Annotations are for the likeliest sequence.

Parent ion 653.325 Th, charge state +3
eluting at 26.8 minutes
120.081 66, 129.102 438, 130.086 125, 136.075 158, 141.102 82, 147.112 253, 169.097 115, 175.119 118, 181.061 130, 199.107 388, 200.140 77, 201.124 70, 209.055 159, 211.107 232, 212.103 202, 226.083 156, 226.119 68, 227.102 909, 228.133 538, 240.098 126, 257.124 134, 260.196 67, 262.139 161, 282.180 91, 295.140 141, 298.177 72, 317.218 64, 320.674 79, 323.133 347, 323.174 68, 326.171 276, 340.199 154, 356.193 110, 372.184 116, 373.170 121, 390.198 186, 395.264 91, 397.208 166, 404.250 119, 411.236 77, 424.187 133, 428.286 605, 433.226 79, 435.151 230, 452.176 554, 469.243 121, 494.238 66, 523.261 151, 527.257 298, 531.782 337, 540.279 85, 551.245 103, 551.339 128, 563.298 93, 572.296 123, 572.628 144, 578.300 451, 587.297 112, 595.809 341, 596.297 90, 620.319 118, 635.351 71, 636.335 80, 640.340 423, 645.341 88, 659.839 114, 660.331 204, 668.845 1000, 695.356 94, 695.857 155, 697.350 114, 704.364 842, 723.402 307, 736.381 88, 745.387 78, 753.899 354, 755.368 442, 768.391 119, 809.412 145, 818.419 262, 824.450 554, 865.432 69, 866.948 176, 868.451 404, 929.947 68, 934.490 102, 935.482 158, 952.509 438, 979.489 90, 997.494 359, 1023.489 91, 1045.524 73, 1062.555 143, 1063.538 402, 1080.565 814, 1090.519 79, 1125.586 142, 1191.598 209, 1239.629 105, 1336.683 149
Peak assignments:
- y1-18, 129.102
- y1-17, 130.086
- int AP-28, 141.102
- y1, 147.112
- int AP, 169.097
- int PE-28, 199.107
- b2-17, 209.055
- int NP, 212.103
- b2, 226.083
- int PE, 227.102
- y2, 262.139
- a3, 295.140
- y5^2, 320.674
- b3, 323.133
- int PEV, 326.171
- int PNK, 340.199
- y3-18, 372.184
- y3-17, 373.170
- y3, 390.198
- int PEVA, 397.208
- int APNK, 411.236
- b4-17, 435.151
- b4, 452.176
- int PNKE, 469.243
- int DLHQ, 494.238
- y4, 527.257
- b5, 551.245
- y9^2, 563.298
- y15^3, 578.300
- y10^2, 620.319
- y5, 640.340
- y11-18^2, 659.839
- y11-17^2, 660.331
- y11^2, 668.845
- y12-18^2, 695.356
- y12-17^2, 695.857
- int PNKEID, 697.350
- y12^2, 704.364
- y13-17^2, 745.387
- y13^2, 753.899
- y6, 755.368
- y14-18^2, 809.412
- y14^2, 818.419
- y15^2, 866.948
- y7, 868.451
- y8-18, 979.489
- y8, 997.494
- b10, 1090.519
- y9, 1125.586
- y10, 1239.629
- y11, 1336.683
Match: (pyro)-QNPEVAPNKEIDLHQDK
P(correct): 99%
Modified residues: cyclisation to pyroglutamate on the N-terminus | Formula: C84H132N24O30 | Matched intensity: 59% | Residues the ladder does not order: Q1-N2

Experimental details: Peptides were generated by digestion with trypsin. Data were collected with HCD fragmentation on Q Exactive HF.